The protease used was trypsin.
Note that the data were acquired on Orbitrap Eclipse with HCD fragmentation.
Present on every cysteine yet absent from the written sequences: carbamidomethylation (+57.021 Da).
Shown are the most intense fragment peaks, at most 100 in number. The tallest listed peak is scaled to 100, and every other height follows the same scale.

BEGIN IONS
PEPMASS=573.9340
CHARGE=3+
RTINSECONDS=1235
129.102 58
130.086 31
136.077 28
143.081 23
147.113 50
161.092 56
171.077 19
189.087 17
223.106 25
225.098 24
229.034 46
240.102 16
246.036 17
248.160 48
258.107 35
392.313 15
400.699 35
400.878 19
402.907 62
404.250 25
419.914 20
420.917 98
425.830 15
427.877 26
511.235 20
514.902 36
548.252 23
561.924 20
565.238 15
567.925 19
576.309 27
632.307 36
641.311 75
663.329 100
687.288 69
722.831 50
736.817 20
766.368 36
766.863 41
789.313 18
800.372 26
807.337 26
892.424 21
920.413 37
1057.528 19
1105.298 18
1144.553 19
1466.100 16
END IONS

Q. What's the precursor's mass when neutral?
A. Neutral mass: 1718.780 Da; formula: (m/z − 1.00728) × 3.

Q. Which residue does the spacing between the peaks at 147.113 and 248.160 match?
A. The difference is 101.047, which corresponds to threonine (T), residue mass 101.048.

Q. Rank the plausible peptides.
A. STSYHSSGLHSGDGVTK (almost certain)

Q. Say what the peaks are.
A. y1-H2O+ (129.102); y1-NH3+ (130.086); immonium Y (136.077); y1+ (147.113); a2+ (161.092); b2-H2O+ (171.077); b2+ (189.087); int(HS) (225.098); y2+ (248.160); b3-H2O+ (258.107); y8++ (400.699); y4+ (404.250); prec-H2O+++ (567.925); y13-H2O++ (632.307); y13++ (641.311); y7+ (663.329); b14++ (687.288); b15++ (736.817); y15++ (766.368); y15++ isotope (766.863); b8-H2O+ (789.313); b8+ (807.337); b9+ (920.413); y11+ (1057.528); y12+ (1144.553)

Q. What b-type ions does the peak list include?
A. b2, b8, b9, b14 and b15.

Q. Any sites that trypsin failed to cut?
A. The peptide contains none.